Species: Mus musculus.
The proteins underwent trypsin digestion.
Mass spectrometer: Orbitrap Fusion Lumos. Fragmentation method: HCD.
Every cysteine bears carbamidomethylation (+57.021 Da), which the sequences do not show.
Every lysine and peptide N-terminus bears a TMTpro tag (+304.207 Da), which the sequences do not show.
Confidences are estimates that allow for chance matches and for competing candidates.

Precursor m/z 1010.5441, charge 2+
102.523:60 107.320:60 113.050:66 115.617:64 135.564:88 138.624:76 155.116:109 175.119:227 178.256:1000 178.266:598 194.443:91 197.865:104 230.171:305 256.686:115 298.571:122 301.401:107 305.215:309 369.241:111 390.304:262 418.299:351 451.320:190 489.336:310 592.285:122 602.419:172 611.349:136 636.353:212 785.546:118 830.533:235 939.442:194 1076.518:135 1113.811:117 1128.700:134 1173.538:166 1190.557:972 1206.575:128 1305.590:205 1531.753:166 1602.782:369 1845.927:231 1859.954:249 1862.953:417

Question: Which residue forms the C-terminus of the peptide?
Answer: Arginine, R.

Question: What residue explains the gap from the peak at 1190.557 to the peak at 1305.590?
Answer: Between the peaks lies a gap of 115.033, matching aspartate (D), for which the residue mass is 115.027.

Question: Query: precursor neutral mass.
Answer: The value is 2019.074 Da, the product of (m/z − 1.00728) and 2.

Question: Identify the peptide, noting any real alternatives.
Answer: LALLDNHSSEFNVTR
Estimated confidence: secure

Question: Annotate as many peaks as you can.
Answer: {"175.119": "y1", "636.353": "y5", "939.442": "y8", "1076.518": "y9", "1190.557": "y10", "1305.590": "y11", "1531.753": "y13", "1602.782": "y14", "418.299": "b1", "489.336": "b2", "602.419": "b3", "830.533": "b5", "1173.538": "y10-NH3", "390.304": "a1", "305.215": "tag ion"}

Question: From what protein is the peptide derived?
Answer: Lon protease homolog, mitochondrial (Lonp1, Q8CGK3), residues 434 to 448.

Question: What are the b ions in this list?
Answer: b1, b2, b3 and b5.

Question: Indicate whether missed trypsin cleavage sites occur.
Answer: None.

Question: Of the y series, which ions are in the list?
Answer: y1, y5, y8, y9, y10, y11, y13 and y14.